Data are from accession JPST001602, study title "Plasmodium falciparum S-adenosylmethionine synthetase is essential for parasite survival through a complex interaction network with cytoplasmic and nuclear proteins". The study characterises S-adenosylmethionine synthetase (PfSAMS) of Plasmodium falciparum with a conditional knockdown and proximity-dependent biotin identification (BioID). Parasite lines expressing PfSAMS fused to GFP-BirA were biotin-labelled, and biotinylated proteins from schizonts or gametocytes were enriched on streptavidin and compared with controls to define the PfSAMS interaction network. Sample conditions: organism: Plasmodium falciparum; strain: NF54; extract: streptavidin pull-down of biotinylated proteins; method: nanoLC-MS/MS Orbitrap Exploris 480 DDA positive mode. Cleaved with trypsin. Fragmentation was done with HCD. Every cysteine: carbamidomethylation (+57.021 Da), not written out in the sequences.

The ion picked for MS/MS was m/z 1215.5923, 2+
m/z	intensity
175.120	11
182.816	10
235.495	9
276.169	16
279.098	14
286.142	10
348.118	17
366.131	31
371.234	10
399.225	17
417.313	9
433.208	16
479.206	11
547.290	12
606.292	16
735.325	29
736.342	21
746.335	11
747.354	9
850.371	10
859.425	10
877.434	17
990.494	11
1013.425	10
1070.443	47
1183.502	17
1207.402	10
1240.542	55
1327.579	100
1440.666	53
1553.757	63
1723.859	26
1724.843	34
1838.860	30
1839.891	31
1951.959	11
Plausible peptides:
  YDSIIDGILLSGLGYDESNETR, almost certain, 99%
Modifications: none
Formula: C105H164N26O40
Mass error: +4.2 ppm
Stretches of unproven order: Y1-D2, G7-I8, Y15-D16, S18-E20
Fragment annotation:
175.120	11	y1+
182.816	10	?
235.495	9	?
276.169	16	y2+
279.098	14	b2+
286.142	10	internal IDG
348.118	17	b3-H2O+
366.131	31	b3+
371.234	10	?
399.225	17	internal IIDG
417.313	9	?
433.208	16	?
479.206	11	b4+
547.290	12	?
606.292	16	y5+
735.325	29	y6+
736.342	21	?
746.335	11	b7-H2O+
747.354	9	?
850.371	10	?
859.425	10	b8-H2O+
877.434	17	b8+
990.494	11	?
1013.425	10	y8+
1070.443	47	y9+
1183.502	17	y10+
1207.402	10	?
1240.542	55	y11+
1327.579	100	y12+
1440.666	53	y13+
1553.757	63	y14+
1723.859	26	y16+
1724.843	34	?
1838.860	30	y17+
1839.891	31	?
1951.959	11	y18+